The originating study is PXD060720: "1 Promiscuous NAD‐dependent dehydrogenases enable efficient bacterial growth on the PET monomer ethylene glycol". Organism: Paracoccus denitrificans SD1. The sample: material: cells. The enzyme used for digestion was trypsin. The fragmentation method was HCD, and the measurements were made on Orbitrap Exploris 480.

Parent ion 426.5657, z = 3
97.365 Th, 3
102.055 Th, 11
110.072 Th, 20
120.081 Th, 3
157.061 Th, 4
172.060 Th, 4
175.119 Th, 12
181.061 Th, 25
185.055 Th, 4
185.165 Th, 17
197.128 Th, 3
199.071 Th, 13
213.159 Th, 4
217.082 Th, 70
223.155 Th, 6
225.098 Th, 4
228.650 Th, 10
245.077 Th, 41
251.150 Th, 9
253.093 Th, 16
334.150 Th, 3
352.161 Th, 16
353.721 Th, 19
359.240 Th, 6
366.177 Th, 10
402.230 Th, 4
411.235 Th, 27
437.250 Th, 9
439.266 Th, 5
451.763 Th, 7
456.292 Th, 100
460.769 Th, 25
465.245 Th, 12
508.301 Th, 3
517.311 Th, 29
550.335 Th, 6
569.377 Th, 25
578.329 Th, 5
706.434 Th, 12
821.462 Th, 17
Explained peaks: 175.119 -> y1 +R | 359.240 -> y3 +AL | 456.292 -> y4 +P | 228.650 -> y4^2 | 569.377 -> y5 +L | 706.434 -> y6 +H | 353.721 -> y6^2 | 821.462 -> y7 +D | 411.235 -> y7^2 | 460.769 -> y8^2 +V | 517.311 -> y9^2 +L | 245.077 -> b2 +DE | 439.266 -> y4-NH3 | 402.230 -> y7-H2O^2 | 451.763 -> y8-H2O^2 | 508.301 -> y9-H2O^2 | 217.082 -> a2 | 185.165 -> int LV-CO | 213.159 -> int LV | 223.155 -> int HL-CO | 225.098 -> int DH-CO | 251.150 -> int HL | 253.093 -> int DH | 352.161 -> int VDH | 366.177 -> int DHL | 465.245 -> int LVDH | 102.055 -> E immonium | 110.072 -> H immonium
Peptide call: DELVDHLPALR
Chance of being right: 99%
Mods: none
Calculated monoisotopic mass: 1276.6776 Da
Error: -1.8 ppm
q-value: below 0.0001
Taxon: Paracoccus denitrificans
Observed mass: 1276.675 Da